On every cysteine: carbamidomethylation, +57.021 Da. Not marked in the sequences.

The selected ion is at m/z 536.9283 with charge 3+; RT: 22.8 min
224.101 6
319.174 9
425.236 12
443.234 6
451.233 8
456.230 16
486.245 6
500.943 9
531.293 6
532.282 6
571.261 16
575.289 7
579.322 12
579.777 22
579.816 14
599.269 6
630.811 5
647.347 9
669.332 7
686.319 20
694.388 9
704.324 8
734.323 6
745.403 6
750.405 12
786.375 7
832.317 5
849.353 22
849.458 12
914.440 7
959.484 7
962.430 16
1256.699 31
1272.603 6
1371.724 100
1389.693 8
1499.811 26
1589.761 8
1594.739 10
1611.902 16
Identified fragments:
| m/z | ion |
|---|---|
| 224.101 | b3 |
| 319.174 | y3 |
| 451.233 | b5 |
| 456.230 | y4 |
| 571.261 | y5 |
| 579.777 | y10^2 |
| 647.347 | b7 |
| 734.323 | y6 |
| 832.317 | y7-NH3 |
| 849.353 | y7 |
| 962.430 | y8 |
| 1272.603 | y11 |
Leading candidate: GPS(-18.01)LNPVLDYDHGSR, probability 0.85; else something else, probability 0.15
Calculated mass: 1607.7692 Da
Precursor mass error: -3.8 ppm
Backbone bonds with an ion: 9 of 14

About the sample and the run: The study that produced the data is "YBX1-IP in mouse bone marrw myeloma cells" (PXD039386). Material from Mus musculus was analysed. Sample conditions: material: bone marrow myeloma cells; treatment: immunoprecipitation with anti-YBX1 antibody; extract: YBX1 immunoprecipitate, in-gel trypsin digest. Cleavage enzyme: trypsin. MS instrument: Q Exactive HF | fragmentation: CID.